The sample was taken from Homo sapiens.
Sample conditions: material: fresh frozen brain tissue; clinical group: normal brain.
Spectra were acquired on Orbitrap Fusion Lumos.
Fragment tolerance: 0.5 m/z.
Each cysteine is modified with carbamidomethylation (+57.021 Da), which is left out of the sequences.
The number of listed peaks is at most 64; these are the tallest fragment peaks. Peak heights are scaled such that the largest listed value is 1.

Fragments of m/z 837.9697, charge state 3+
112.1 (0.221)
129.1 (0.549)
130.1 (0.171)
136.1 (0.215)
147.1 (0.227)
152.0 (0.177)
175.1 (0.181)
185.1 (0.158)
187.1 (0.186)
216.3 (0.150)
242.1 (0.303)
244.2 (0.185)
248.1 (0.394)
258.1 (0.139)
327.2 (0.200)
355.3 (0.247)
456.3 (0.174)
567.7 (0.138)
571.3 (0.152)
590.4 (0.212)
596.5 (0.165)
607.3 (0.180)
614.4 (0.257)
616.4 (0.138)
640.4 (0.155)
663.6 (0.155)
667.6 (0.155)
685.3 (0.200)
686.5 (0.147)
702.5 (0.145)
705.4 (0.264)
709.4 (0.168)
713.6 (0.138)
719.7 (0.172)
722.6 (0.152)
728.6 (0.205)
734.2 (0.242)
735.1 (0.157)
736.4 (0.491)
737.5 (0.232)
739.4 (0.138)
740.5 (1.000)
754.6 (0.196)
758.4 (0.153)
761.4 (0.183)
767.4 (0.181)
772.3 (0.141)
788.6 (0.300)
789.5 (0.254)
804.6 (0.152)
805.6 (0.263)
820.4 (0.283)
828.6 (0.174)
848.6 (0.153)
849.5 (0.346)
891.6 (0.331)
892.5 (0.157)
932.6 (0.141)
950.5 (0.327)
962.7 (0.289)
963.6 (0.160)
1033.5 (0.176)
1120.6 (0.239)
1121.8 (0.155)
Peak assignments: y1 +K 147.1, y2 +T 248.1, y5 +DED 607.3, y6 +E 736.4, y7 +I 849.5, y8 +T 950.5, y1-H2O 129.1, y8-H2O 932.6, y9-H3PO4 1033.5, b2-H3PO4 185.1, b3-H3PO4 242.1, b7-H3PO4 685.3, b8-H3PO4 772.3, precursor-H3PO4+++ 805.6, y6 M+1 737.5
Sequence: S(ph)DGVKESSES(ph)TNT(ph)TIEDEDTK (very low, 15%); or S(ph)DGVKESSES(ph)T(ph)NTTIEDEDTK (very low, 10%); or S(ph)DGVKESSEST(ph)NT(ph)TIEDEDTK (very low, 10%); or S(ph)DGVKESS(ph)ESTNT(ph)TIEDEDTK (very low, 5%)
The site of the modification is ambiguous.